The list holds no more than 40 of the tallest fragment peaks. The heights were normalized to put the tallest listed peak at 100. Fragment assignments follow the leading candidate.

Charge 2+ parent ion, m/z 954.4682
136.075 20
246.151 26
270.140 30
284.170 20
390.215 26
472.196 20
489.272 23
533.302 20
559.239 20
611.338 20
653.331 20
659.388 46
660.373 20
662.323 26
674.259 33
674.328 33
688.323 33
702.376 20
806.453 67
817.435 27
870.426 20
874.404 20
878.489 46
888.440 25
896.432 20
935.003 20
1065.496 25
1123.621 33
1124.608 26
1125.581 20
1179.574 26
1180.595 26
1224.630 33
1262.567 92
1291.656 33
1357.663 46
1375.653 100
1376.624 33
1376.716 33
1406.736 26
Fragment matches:
1375.653  b14
1262.567  b13
1357.663  b14-H2O
246.151  y2
888.440  b9
533.302  y5
702.376  b7
870.426  b9-H2O
Peptide: VGTMSILDAGDSDILSSIN
Reliability: 60%
Alternative assignments: nothing close
Measured neutral mass: 1906.922 Da

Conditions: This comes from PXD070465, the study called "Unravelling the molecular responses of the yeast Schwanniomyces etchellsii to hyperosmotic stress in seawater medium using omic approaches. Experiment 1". The sample: organism: Schwanniomyces etchellsii; strain: CECT 11406; material: yeast cells. Enzymatic digestion was performed using trypsin. Spectra from TripleTOF 6600+.